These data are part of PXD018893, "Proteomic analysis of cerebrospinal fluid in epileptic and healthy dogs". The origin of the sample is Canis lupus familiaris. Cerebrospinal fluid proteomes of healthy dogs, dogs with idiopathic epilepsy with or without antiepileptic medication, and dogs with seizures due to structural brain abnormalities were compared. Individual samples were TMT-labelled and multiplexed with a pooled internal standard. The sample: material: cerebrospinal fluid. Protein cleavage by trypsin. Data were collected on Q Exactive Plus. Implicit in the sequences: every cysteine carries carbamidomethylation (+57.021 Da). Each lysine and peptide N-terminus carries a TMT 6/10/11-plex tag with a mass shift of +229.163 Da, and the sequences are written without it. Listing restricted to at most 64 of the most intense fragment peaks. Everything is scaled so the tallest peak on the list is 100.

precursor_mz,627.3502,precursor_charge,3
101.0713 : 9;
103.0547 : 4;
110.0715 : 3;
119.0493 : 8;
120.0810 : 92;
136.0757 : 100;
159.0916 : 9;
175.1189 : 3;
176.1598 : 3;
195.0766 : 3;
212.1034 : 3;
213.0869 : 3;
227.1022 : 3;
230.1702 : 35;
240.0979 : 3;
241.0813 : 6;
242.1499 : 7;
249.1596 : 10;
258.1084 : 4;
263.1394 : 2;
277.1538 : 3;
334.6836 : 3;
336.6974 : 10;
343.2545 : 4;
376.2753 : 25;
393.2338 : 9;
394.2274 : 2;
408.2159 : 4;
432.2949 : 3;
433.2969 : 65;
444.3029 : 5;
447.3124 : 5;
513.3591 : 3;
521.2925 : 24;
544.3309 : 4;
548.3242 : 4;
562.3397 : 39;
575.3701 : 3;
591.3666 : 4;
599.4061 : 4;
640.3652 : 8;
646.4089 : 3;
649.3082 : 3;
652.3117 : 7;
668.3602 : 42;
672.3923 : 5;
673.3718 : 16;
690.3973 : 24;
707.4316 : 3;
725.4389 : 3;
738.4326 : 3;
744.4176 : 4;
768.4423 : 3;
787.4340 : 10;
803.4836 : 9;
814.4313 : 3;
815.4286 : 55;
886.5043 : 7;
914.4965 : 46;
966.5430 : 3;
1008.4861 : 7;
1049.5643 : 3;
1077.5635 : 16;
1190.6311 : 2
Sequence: YQFFVYLQEGK
Confidence: confident
Mods: only the fixed ones
Molecular formula: C86[13C]8H136N16[15N]2O22
Explained intensity: 84%
Backbone bonds with an ion: 10 of 10
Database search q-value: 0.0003
Neutral mass: 1879.029 Da
Interpreted peaks: 136.08 imm(Y); 120.08 imm(F); 433.30 y2+; 815.43 b4+; 914.50 b5+; 668.36 b3+; 562.34 y3+; 230.17 whole tag; 376.28 y1+; 690.40 y4+; 521.29 b2+; 1077.56 b6+; 673.37 y4-NH3+; 787.43 a4+; 249.16 internal YL-CO; 336.70 y4-H2O++; 101.07 imm(Q); 803.48 y5+; 393.23 b1+; 640.37 a3+; 242.15 internal LQ; 886.50 a5+; 672.39 y4-H2O+; 258.11 internal QE; 544.33 y3-H2O+; 277.15 internal YL; 966.54 y6+; 1049.56 a6+; 240.10 internal QE-H2O; 263.14 internal VY
Looks chimeric with: GSYDLQDLLAQAK/3 at m/z 627.36, with 447.31 y2+; 575.37 y3+; 646.41 y4+; 652.31 b4+; 1008.49 b7+